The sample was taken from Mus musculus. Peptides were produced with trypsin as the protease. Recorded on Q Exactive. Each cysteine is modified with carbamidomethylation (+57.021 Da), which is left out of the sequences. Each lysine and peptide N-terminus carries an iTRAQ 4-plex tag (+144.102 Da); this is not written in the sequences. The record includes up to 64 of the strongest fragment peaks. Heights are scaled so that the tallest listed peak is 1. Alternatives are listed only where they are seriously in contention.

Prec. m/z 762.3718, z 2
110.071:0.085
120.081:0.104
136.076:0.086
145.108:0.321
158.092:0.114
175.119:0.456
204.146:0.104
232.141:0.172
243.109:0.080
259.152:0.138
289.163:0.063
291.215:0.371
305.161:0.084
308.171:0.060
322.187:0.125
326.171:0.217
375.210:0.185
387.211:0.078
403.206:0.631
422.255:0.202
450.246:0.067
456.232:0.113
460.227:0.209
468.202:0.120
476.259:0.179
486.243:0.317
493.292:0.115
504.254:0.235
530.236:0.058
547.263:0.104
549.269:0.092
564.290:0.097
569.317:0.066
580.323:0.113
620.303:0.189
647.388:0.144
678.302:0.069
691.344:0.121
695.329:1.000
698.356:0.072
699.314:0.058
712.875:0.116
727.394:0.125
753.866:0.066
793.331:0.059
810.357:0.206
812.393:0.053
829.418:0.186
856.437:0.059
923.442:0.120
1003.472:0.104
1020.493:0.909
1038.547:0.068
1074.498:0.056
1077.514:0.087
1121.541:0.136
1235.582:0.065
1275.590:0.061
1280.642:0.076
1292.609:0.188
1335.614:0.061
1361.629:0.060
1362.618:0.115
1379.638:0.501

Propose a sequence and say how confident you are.
SGNTPLDMNQFR
Confidence in the match: 0.99

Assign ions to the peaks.
120.081 (imm(F)); 145.108 (tag ion); 158.092 (y(1)-17); 175.119 (y(1)); 204.146 (a(1)); 232.141 (b(1)); 243.109 (internal-NQ); 289.163 (b(2)); 305.161 (y(2)-17); 322.187 (y(2)); 326.171 (internal-PLD); 375.210 (a(3)); 403.206 (b(3)); 450.246 (y(3)); 476.259 (a(4)); 486.243 (b(4)-18); 504.254 (b(4)); 547.263 (y(4)-17); 564.290 (y(4)); 678.302 (y(5)-17); 695.329 (y(5)); 699.314 (internal-PLDMNQ); 753.866 (precursor-17^2); 793.331 (y(6)-17); 810.357 (y(6)); 812.393 (b(7)-17); 829.418 (b(7)); 923.442 (y(7)); 1003.472 (y(8)-17); 1020.493 (y(8)); 1074.498 (b(9)); 1121.541 (y(9)); 1235.582 (y(10)); 1275.590 (y(11)-17); 1292.609 (y(11))

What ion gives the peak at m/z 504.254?
You are looking at b(4) at m/z 504.254, which corresponds to the first 4 residues (SGNT), charge 1+.

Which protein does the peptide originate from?
Peroxisomal carnitine O-octanoyltransferase (Crot, Q9DC50), residues 149 to 160.

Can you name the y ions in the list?
y1, y2, y3, y4, y5, y6, y7, y8, y9, y10 and y11.

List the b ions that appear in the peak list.
b1, b2, b3, b4, b7 and b9.